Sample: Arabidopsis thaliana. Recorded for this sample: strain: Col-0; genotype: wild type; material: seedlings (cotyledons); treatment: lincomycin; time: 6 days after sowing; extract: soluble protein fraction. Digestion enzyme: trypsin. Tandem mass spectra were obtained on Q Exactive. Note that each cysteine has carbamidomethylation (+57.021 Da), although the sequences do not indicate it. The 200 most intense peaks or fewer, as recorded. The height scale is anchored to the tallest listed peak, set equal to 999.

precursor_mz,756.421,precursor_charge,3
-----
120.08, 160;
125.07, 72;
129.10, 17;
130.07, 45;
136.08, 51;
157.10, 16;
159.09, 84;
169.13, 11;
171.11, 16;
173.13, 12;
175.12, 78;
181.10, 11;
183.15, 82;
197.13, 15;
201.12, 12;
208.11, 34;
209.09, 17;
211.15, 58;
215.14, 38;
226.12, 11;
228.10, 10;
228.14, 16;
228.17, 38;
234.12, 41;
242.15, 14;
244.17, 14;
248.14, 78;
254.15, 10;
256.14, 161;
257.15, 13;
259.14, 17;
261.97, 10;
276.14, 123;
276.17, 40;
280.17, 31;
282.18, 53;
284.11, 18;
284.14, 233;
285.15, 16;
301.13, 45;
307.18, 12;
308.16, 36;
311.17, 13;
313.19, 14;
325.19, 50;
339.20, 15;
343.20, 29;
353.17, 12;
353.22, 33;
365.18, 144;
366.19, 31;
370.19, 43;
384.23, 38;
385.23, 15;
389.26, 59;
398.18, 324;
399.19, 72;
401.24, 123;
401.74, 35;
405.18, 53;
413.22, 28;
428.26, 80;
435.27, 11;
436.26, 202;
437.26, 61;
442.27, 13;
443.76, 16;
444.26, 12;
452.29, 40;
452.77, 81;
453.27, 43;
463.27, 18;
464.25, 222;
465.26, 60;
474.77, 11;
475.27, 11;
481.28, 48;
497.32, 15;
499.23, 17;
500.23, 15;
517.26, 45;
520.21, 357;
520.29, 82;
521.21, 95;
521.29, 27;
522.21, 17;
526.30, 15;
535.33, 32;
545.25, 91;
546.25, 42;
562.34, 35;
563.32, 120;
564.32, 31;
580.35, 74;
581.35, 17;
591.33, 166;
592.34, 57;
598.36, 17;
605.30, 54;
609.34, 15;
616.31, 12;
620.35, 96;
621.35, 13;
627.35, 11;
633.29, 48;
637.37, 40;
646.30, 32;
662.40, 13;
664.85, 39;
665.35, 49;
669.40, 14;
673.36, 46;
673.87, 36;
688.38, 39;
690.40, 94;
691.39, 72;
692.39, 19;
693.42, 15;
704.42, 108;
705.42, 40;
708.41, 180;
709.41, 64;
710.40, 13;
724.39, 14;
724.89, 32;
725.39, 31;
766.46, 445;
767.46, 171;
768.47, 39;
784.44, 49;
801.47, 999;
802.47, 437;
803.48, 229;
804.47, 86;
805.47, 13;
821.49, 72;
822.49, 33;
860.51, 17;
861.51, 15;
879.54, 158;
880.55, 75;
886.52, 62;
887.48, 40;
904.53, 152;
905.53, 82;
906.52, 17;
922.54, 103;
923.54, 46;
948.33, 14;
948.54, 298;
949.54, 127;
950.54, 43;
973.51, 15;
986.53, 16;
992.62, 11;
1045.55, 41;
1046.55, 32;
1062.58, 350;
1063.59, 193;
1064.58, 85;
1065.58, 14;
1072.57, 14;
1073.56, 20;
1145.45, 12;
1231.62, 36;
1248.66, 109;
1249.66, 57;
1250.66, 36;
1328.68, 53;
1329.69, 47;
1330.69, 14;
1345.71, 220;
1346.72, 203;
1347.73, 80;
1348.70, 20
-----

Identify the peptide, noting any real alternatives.
QPVGVVGAITPWNFPLAMITR [almost certain]

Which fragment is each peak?
175.12 → y_1
276.17 → y_2
389.26 → y_3
520.29 → y_4
591.33 → y_5
704.42 → y_6
801.47 → y_7
401.24 → y_7(2+)
948.54 → y_8
474.77 → y_8(2+)
1062.58 → y_9
1248.66 → y_10
1345.71 → y_11
673.36 → y_11(2+)
226.12 → b_2
325.19 → b_3
481.28 → b_5
580.35 → b_6
637.37 → b_7
708.41 → b_8
821.49 → b_9
922.54 → b_10
259.14 → y_2-NH3
784.44 → y_7-NH3
1045.55 → y_9-NH3
1231.62 → y_10-NH3
1328.68 → y_11-NH3
664.85 → y_11-NH3(2+)
208.11 → b_2-H2O
209.09 → b_2-NH3
307.18 → b_3-H2O
308.16 → b_3-NH3
365.18 → b_4-NH3
463.27 → b_5-H2O
464.25 → b_5-NH3
562.34 → b_6-H2O
563.32 → b_6-NH3
620.35 → b_7-NH3
690.40 → b_8-H2O
904.53 → b_10-H2O
129.10 → int. VG-CO
157.10 → int. VG
169.13 → int. PV-CO
183.15 → int. PL-CO
197.13 → int. PV
211.15 → int. PL
215.14 → int. IT
228.14 → int. VGA
242.15 → int. GAI
254.15 → int. PVG
256.14 → int. PW-CO
282.18 → int. PLA
284.14 → int. PW
301.13 → int. WN
313.19 → int. GVVG
343.20 → int. GAIT
353.22 → int. PVGV
398.18 → int. PWN
413.22 → int. PLAM
452.29 → int. PVGVV
499.23 → int. TPWN
545.25 → int. PWNF
627.35 → int. PLAMIT
120.08 → immonium F
159.09 → immonium W
257.15 → int. PW-CO 13C
285.15 → int. PW 13C
366.19 → b_4-NH3 13C
399.19 → int. PWN 13C
401.74 → y_7(2+) 13C
465.26 → b_5-NH3 13C
475.27 → y_8(2+) 13C
521.29 → y_4 13C
564.32 → b_6-NH3 13C
581.35 → b_6 13C
592.34 → y_5 13C
621.35 → b_7-NH3 13C
665.35 → y_11-NH3(2+) 13C
673.87 → y_11(2+) 13C
705.42 → y_6 13C
709.41 → b_8 13C
802.47 → y_7 13C
803.48 → y_7 13C2
822.49 → b_9 13C
905.53 → b_10-H2O 13C
923.54 → b_10 13C
949.54 → y_8 13C
950.54 → y_8 13C2
1046.55 → y_9-NH3 13C
1063.59 → y_9 13C
1064.58 → y_9 13C2
1065.58 → y_9 13C3
1249.66 → y_10 13C
1250.66 → y_10 13C2
1329.69 → y_11-NH3 13C
1330.69 → y_11-NH3 13C2
1346.72 → y_11 13C
1347.73 → y_11 13C2

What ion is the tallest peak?
m/z 801.47 is assigned as y_7, that is, the last 7 residues (PLAMITR), charge 1+.